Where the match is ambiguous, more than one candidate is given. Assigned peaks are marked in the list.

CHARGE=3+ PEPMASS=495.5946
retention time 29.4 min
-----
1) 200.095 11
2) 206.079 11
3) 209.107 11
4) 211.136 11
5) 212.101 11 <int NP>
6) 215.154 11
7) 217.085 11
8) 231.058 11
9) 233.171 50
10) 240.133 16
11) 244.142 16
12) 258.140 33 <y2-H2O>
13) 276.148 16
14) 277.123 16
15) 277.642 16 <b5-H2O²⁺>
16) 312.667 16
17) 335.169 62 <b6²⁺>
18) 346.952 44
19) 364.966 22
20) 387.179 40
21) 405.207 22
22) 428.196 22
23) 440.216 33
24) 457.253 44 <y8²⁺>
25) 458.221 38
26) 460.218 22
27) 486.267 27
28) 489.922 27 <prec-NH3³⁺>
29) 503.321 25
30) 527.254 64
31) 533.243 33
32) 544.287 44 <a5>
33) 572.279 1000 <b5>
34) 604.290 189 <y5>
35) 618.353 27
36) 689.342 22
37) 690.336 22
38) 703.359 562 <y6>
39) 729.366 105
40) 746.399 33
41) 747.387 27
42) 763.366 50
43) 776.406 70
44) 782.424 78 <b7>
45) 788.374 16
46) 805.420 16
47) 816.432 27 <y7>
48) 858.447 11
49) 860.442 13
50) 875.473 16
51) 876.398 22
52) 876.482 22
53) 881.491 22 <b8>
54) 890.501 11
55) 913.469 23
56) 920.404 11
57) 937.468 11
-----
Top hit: REATNPLVAQEEK (confidence 90%)
Modifications: none | Elemental formula: C62H105N19O23 | Calculated mass: 1483.7631 Da | Observed mass: 1483.762 Da

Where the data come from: The material is from Oncorhynchus mykiss. Sample conditions: material: posterior intestinal mucosa; treatment: Yersinia ruckeri biotype 2 (A7959-11) bath exposure; time: 3 days post exposure; extract: FASP tryptic digest. The protease here was trypsin. Analysis was carried out on TripleTOF 5600.